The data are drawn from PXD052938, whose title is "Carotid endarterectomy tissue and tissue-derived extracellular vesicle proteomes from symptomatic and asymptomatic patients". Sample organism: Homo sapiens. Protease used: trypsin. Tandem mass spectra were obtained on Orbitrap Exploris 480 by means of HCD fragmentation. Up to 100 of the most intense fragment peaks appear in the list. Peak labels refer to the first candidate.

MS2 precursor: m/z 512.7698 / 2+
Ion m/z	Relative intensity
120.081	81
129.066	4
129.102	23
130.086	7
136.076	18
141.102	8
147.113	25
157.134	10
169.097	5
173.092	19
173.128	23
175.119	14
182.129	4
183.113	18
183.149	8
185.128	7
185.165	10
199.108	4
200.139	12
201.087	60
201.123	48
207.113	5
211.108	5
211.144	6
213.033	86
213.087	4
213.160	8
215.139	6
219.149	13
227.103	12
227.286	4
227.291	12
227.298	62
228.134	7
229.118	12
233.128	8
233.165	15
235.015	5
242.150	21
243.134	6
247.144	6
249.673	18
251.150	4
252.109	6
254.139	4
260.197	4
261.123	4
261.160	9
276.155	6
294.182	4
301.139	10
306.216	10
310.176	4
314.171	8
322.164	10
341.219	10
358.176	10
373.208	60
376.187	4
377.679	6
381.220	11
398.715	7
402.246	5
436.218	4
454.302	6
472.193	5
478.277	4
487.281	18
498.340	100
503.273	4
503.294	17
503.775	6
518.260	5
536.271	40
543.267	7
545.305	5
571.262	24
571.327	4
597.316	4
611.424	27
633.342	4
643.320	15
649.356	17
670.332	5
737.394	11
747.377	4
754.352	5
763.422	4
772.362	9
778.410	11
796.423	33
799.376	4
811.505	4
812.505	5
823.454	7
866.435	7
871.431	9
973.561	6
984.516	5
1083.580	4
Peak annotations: 147.113 (y1 +K), 276.155 (y2 +E), 373.208 (y3 +P), 536.271 (y4 +Y), 649.356 (y5 +L), 796.423 (y6 +F), 398.715 (y6²⁺), 229.118 (b2 +Q(deam)V), 376.187 (b3 +F), 129.102 (y1-H2O), 130.086 (y1-NH3), 518.260 (y4-H2O), 778.410 (y6-H2O), 211.108 (b2-H2O), 358.176 (b3-H2O), 201.123 (a2), 120.081 (imm(F)), 136.076 (imm(Y))
Leading candidate: Q(deam)VFLYPEK (0.98)
Modifications: deamidation on Q1 | Mass error: -2.6 ppm | Share of listed intensity explained: 30% | Bonds covered: 6 of 7 | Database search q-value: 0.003 | Source protein: Apolipoprotein B-100 (APOB, P04114) | Neutral mass: 1023.525 Da